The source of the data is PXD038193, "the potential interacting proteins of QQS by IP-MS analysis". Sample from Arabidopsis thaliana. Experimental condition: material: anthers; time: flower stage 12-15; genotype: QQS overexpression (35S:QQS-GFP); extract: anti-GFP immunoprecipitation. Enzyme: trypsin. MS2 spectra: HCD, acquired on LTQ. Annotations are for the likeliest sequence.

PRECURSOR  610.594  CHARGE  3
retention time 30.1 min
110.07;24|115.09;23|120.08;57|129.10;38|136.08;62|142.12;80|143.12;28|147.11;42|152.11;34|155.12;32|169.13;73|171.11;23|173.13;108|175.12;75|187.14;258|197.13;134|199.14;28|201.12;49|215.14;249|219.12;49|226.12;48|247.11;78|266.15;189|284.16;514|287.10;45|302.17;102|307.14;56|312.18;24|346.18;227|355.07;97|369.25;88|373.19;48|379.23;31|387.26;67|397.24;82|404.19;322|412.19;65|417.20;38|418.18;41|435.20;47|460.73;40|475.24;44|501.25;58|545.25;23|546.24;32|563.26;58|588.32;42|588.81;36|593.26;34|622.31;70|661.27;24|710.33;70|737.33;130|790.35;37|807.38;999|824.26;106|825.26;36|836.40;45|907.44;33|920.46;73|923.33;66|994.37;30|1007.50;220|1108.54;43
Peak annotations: 175.12 y1 +R, 312.18 y2 +H, 475.24 y3 +Y, 622.31 y4 +F, 737.33 y5 +D, 836.40 y6 +V, 907.44 y7 +A, 824.26 b7, 923.33 b8 +V, 994.37 b9 +A, 110.07 immonium H, 120.08 immonium F, 136.08 immonium Y
Hits: {"C[Carbamidomethyl]EN[Ammonia-loss]HNADVAVDFYHR": "long shot, 20%", "C[Carbamidomethyl]ENHN[Ammonia-loss]ADVAVDFYHR": "long shot, 20%", "something else": "toss-up, 60%"}
These differ only in where the modification sits.
Measured neutral mass: 1828.760 Da